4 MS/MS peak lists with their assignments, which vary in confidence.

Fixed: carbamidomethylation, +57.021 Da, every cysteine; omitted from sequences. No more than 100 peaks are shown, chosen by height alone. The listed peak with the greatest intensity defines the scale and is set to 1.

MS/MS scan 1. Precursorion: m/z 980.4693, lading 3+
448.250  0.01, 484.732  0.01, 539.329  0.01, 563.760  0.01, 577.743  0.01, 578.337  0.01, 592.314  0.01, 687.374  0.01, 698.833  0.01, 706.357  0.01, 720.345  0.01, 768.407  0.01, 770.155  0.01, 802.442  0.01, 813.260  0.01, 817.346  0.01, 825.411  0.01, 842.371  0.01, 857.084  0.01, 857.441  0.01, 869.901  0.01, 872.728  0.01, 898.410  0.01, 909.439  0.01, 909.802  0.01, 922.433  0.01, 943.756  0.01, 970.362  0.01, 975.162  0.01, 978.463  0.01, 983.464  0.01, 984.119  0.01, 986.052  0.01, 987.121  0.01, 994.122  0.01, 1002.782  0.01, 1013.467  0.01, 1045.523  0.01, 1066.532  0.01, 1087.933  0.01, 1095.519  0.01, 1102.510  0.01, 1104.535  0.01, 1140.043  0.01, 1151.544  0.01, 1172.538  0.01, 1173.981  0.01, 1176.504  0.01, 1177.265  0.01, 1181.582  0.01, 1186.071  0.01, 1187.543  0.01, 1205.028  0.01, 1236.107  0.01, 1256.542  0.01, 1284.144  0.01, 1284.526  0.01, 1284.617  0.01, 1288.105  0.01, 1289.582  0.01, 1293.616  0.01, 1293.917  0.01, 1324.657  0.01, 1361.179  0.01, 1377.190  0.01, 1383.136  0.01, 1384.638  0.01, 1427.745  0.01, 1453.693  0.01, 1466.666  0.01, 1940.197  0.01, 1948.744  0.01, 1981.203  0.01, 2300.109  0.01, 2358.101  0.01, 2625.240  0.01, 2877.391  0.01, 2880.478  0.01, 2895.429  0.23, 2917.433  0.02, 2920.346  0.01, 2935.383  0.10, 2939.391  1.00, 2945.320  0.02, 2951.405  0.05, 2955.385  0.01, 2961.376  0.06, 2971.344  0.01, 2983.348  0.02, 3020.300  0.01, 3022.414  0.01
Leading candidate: unknown
Neutral mass: 2938.386 Da

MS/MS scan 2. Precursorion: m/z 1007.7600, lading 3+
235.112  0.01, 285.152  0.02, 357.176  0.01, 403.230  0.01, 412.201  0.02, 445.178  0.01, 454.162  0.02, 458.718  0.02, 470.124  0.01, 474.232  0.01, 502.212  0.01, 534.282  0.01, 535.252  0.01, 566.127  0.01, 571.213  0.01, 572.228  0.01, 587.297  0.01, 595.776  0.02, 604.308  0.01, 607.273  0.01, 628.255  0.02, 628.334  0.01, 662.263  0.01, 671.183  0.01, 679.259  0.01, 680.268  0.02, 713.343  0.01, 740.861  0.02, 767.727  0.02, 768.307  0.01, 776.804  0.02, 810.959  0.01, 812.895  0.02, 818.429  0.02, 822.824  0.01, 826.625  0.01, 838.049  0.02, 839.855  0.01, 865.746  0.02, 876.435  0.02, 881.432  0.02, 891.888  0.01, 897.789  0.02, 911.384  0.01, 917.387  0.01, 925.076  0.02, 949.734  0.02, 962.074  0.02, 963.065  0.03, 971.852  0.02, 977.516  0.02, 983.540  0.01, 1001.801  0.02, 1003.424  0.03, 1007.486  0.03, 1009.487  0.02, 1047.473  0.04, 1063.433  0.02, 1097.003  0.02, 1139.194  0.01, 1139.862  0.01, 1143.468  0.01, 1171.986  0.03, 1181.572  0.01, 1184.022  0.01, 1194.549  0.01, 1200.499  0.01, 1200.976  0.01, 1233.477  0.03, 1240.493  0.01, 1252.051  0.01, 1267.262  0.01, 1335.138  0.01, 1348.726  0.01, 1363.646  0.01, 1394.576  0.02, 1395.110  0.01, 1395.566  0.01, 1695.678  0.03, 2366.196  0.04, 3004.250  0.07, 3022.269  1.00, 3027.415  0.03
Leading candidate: HPEAEDPSAEHPWCAWDICEAWAEK
Probability: 60%
Not ruled out: none
Neutral mass: 3020.258 Da
Peak annotations: [(604.31, "y5"), (679.26, "b6"), (911.38, "y14²⁺"), (962.07, "y24³⁺"), (1063.43, "b10"), (1171.99, "y19²⁺"), (1200.50, "b11")]

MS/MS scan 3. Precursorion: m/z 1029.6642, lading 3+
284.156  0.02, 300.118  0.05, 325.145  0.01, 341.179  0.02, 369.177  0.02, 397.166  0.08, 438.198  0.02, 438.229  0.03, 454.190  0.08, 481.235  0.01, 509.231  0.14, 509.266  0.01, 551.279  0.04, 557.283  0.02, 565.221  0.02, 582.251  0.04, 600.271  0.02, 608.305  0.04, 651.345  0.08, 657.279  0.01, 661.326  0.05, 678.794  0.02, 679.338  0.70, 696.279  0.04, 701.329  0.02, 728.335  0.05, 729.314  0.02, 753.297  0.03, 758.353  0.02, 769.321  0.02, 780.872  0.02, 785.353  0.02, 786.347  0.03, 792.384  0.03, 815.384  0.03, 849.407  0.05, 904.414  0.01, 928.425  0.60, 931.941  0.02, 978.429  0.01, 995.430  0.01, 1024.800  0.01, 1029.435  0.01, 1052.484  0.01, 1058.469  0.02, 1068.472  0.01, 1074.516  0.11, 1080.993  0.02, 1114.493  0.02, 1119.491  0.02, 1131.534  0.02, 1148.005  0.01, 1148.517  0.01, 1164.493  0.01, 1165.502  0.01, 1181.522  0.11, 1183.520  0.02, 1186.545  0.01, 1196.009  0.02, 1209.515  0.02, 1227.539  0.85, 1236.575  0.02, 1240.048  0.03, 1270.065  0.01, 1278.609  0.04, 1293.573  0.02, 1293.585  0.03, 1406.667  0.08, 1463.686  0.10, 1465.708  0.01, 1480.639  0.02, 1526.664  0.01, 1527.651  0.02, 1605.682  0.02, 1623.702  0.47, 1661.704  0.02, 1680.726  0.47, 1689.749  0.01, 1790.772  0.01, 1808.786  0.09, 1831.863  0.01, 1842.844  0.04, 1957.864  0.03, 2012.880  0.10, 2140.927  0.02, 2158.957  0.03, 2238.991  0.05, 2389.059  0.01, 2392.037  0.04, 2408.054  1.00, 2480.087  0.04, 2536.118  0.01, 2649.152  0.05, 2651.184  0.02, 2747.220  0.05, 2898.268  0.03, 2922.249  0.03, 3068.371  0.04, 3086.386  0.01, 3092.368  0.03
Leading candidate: unidentified
Neutral mass: 3085.971 Da

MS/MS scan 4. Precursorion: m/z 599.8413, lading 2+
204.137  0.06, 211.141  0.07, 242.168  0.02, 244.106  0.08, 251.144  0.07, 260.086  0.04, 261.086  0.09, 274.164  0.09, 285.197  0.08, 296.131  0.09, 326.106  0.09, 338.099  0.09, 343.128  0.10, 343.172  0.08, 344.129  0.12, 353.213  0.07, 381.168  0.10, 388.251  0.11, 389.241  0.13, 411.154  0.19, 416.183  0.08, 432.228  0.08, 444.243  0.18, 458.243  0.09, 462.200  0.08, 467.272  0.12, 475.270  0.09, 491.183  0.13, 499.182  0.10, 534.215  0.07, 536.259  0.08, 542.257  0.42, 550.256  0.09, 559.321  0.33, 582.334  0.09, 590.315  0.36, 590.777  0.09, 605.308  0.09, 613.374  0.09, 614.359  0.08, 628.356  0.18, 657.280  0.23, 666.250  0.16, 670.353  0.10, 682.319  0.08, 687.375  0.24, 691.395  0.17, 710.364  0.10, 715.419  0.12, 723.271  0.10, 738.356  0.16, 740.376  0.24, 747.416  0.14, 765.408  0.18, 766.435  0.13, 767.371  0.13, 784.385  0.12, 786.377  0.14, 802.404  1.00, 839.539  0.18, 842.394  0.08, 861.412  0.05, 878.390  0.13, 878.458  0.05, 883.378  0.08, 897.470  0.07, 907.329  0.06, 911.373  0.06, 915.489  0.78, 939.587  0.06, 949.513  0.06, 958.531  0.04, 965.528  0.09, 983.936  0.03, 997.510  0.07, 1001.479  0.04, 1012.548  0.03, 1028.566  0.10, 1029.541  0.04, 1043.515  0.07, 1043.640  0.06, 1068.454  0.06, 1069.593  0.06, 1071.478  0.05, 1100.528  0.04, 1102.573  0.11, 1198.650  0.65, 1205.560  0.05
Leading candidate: no peptide assigned
Neutral mass: 1197.668 Da

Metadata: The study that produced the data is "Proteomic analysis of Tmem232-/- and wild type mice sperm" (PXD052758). Biological source: Mus musculus. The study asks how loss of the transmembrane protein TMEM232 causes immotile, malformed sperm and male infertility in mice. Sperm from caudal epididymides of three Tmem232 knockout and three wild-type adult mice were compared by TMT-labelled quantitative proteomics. Proteins were cut into peptides with trypsin. The experiment used timsTOF Pro as its mass spectrometer. Peaks come from MaxQuant's processed lists, in which most multiply charged fragments are given as 1+.